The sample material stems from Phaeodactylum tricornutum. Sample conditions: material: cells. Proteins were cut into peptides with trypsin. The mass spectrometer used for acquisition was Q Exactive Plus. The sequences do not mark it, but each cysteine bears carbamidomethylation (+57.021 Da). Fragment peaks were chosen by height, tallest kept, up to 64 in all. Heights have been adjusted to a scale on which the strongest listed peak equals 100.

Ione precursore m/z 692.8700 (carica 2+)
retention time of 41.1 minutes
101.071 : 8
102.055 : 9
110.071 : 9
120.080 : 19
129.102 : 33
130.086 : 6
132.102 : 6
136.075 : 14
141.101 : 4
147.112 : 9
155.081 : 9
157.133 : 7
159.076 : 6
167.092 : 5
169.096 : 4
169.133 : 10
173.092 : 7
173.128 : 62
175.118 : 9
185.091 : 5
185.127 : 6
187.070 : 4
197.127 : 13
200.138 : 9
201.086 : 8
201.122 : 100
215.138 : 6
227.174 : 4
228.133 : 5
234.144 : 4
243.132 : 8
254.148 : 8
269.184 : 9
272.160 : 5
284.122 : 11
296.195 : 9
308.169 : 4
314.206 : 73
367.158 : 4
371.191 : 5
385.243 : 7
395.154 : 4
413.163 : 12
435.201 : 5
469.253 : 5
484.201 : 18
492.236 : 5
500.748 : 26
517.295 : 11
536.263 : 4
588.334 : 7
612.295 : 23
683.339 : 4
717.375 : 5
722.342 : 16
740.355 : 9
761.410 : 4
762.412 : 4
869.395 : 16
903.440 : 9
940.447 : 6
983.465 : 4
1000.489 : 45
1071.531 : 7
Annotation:
b2	201.122
b3	314.206
a2	173.128
y9	1000.489
y9++	500.748
internal PGEEAK	612.295
internal PGEEA	484.201
internal PGEE	413.163
y4	517.295
internal PGE	284.122
internal PG	155.081
internal AK	200.138
y8	903.440
imm(E)	102.055
b3-H2O	296.195
imm(Q)	101.071
internal EA	201.086
y2-H2O	243.132
y5	588.334
internal EA-CO	173.092
y10	1071.531
internal LA-CO	157.133
b4	385.243
internal LA	185.127
y1	132.102
internal GE-CO	159.076
y6	717.375
y3-H2O	371.191
y9-NH3++	492.236
y9-NH3	983.465
internal GE	187.070
internal AP	169.096
internal IL	227.174
internal AP-CO	141.101
y10++	536.263
First choice: SILAPGEEAKQEL
Reliability: 0.99
Could also be: n/a
Molecular formula: C60H101N15O22
Intensity explained: 69%
Bond coverage: 8 of 12
Source protein: J domain-containing protein (PHATRDRAFT_18036, B7FRV0)
Protein positions: 373-385
Protein's organism: Phaeodactylum tricornutum
Order not fixed by the main ion series: S1-I2, G6-E7, K10-E12